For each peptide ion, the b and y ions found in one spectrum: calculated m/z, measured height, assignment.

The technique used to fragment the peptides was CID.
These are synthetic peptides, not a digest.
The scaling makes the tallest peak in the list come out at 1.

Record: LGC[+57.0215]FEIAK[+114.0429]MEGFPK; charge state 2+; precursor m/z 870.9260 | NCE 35
244.1656 0.03 <y2> | 331.1435 0.10 <b3> | 391.2340 0.18 <y3>
448.2554 0.32 <y4> | 475.7419 0.06 <y7^2> | 478.2119 0.04 <b4>
511.2604 0.02 <y8^2> | 517.2604 0.03 <b8^2> | 567.8024 0.01 <y9^2>
577.2980 0.33 <y5> | 607.2545 0.18 <b5> | 632.3237 0.04 <y10^2>
647.3019 0.03 <b10^2> | 675.8127 0.08 <b11^2> | 705.8579 0.08 <y11^2>
708.3385 0.66 <y6> | 720.3385 0.27 <b6> | 749.3469 0.03 <b12^2>
785.8733 0.24 <y12^2> | 791.3756 0.25 <b7> | 797.8733 0.07 <b13^2>
814.3840 0.86 <y13^2> | 950.4764 0.57 <y7> | 1021.5135 1.00 <y8>
1033.5135 0.38 <b8> | 1134.5975 0.50 <y9> | 1164.5540 0.17 <b9>
1263.6401 0.22 <y10> | 1293.5966 0.21 <b10> | 1350.6180 0.17 <b11>
1410.7086 0.14 <y11> | 1497.6865 0.52 <b12> | 1594.7393 0.01 <b13>

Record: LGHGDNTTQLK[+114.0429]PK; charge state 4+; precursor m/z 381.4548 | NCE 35
147.1128 0.02 <y1> | 240.6137 0.02 <b5^2> | 243.6554 0.08 <y3^2>
244.1656 0.87 <y2> | 300.1974 0.03 <y4^2> | 348.1590 0.04 <b7^2>
364.2267 0.06 <y5^2> | 365.1932 0.01 <b4> | 398.6828 0.11 <b8^2>
427.2178 1.00 <b11^3> | 459.5688 0.01 <b12^3> | 462.7121 0.15 <b9^2>
465.2744 0.05 <y7^2> | 470.5759 0.16 <y12^3> | 480.2201 0.01 <b5>
486.3035 0.14 <y3> | 519.2542 0.13 <b10^2> | 522.2958 0.02 <y8^2>
594.2631 0.01 <b6> | 599.3875 0.09 <y4> | 695.3107 0.02 <b7>
727.4461 0.02 <y5> | 796.3584 0.01 <b8>

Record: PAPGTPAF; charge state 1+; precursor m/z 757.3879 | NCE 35
334.1761 0.09 <y3> | 424.2191 0.13 <b5> | 435.2238 0.02 <y4>
589.2980 1.00 <y6> | 592.3090 0.06 <b7> | 660.3351 0.01 <y7>

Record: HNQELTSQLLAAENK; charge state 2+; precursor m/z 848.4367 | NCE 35
252.1091 0.14 <b2> | 261.1557 0.14 <y2> | 380.1677 0.05 <b3>
390.1983 0.16 <y3> | 443.7533 0.03 <y8^2> | 461.2354 0.56 <y4>
469.7200 0.02 <b8^2> | 509.2103 0.29 <b4> | 526.2620 0.09 <b9^2>
532.2725 0.74 <y5> | 537.7931 0.02 <y10^2> | 582.8040 0.06 <b10^2>
594.3351 0.07 <y11^2> | 618.3226 0.09 <b11^2> | 622.2944 0.43 <b5>
645.3566 0.55 <y6> | 653.8411 0.03 <b12^2> | 718.3624 0.03 <b13^2>
723.3420 0.20 <b6> | 758.4407 0.34 <y7> | 775.3839 0.04 <b14^2>
779.9072 0.11 <y14^2> | 810.3741 0.09 <b7> | 886.4993 0.14 <y8>
938.4326 0.27 <b8> | 973.5313 0.56 <y9> | 1051.5167 0.57 <b9>
1074.5790 1.00 <y10> | 1164.6007 0.96 <b10> | 1187.6631 0.64 <y11>
1235.6378 0.96 <b11> | 1306.6750 0.55 <b12> | 1316.7056 0.56 <y12>
1435.7175 0.49 <b13> | 1444.7642 0.72 <y13> | 1549.7605 0.09 <b14>
1558.8071 0.27 <y14>

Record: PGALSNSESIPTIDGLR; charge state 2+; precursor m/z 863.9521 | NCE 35
339.2027 0.03 <b4> | 345.2245 0.14 <y3> | 426.2347 0.03 <b5>
460.2514 0.05 <y4> | 540.2776 0.03 <b6> | 573.3355 0.03 <y5>
627.3097 0.02 <b7> | 674.3832 0.02 <y6> | 751.3965 0.02 <y14^2>
756.3522 0.06 <b8> | 771.4359 1.00 <y7> | 786.9150 0.01 <y15^2>
843.3843 0.05 <b9> | 884.5200 0.08 <y8> | 956.4683 0.15 <b10>
971.5520 0.16 <y9> | 1053.5211 0.01 <b11> | 1100.5946 0.08 <y10>
1187.6266 0.09 <y11> | 1267.6528 0.02 <b13> | 1301.6696 0.07 <y12>
1382.6798 0.06 <b14> | 1388.7015 0.10 <y13> | 1501.7856 0.02 <y14>

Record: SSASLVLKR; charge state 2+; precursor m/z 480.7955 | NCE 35
175.1190 0.38 <y1> | 246.1084 0.05 <b3> | 258.1868 0.02 <y4^2>
303.2139 0.23 <y2> | 314.7289 0.27 <y5^2> | 333.1405 0.05 <b4>
358.2449 0.30 <y6^2> | 393.7396 0.90 <b8^2> | 416.2980 0.57 <y3>
437.2794 0.57 <y8^2> | 446.2245 0.15 <b5> | 515.3664 1.00 <y4>
545.2930 0.08 <b6> | 628.4504 0.47 <y5> | 658.3770 0.08 <b7>
715.4825 0.53 <y6> | 786.5196 0.38 <y7>

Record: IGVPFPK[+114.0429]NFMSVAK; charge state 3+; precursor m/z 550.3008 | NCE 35
171.1128 0.02 <b2> | 270.1812 0.10 <b3> | 404.2504 0.02 <y4>
427.2502 0.02 <b7^2> | 484.2716 0.01 <b8^2> | 514.3024 0.10 <b5>
519.7737 0.02 <y8^2> | 535.2908 0.04 <y5> | 568.3000 0.14 <y9^2>
641.8343 0.01 <y10^2> | 682.3593 0.05 <y6> | 690.3607 1.00 <y11^2>
739.8948 0.08 <y12^2> | 768.4056 0.08 <y13^2> | 796.4022 0.04 <y7>

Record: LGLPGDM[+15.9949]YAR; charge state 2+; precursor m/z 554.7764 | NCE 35
284.1969 0.04 <b3> | 381.2496 0.01 <b4> | 413.1816 1.00 <y7^2>
469.7237 0.12 <y8^2> | 728.3032 0.02 <y6> | 825.3560 0.31 <y7>

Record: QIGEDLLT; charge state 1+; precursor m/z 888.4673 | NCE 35
428.2140 0.04 <b4> | 543.2409 0.08 <b5> | 647.3246 0.05 <y6>
656.3250 0.30 <b6> | 760.4087 0.01 <y7> | 769.4091 1.00 <b7>